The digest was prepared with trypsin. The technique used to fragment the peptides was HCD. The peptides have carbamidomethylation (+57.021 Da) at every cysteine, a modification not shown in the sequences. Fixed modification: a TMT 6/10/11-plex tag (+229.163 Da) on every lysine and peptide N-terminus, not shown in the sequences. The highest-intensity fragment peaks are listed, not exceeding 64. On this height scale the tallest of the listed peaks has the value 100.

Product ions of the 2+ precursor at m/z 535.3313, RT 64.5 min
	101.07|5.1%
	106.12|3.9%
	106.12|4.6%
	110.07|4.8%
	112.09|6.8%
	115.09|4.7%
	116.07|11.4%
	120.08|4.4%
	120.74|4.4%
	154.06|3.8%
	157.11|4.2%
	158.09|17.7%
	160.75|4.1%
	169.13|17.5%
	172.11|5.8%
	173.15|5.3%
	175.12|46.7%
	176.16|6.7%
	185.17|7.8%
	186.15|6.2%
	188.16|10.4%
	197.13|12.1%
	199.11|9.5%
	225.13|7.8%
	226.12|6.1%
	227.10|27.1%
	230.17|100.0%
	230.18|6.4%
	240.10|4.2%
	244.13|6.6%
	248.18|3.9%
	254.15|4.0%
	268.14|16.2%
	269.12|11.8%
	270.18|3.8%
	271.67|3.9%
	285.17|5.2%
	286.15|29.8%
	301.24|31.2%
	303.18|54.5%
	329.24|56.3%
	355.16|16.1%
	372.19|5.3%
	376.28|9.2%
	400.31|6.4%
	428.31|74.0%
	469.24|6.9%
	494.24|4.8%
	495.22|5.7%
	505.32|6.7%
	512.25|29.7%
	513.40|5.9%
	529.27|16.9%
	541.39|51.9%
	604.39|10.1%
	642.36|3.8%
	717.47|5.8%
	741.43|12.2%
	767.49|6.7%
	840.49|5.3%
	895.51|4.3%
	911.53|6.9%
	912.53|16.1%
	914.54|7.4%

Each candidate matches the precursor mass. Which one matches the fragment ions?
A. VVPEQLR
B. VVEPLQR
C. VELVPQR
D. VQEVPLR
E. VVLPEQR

E.

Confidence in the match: 95%
Interpreted peaks: {"101.07": "imm(Q)", "112.09": "imm(R-NH3)", "157.11": "y1-H2O", "158.09": "y1-NH3", "175.12": "y1", "199.11": "internal-PE-CO", "227.10": "internal-PE", "230.17": "tag ion", "285.17": "y2-H2O", "286.15": "y2-NH3", "301.24": "a1", "303.18": "y2", "329.24": "b1", "355.16": "internal-PEQ", "400.31": "a2", "428.31": "b2", "512.25": "y4-NH3", "513.40": "a3", "529.27": "y4", "541.39": "b3", "642.36": "y5", "741.43": "y6", "767.49": "b5"}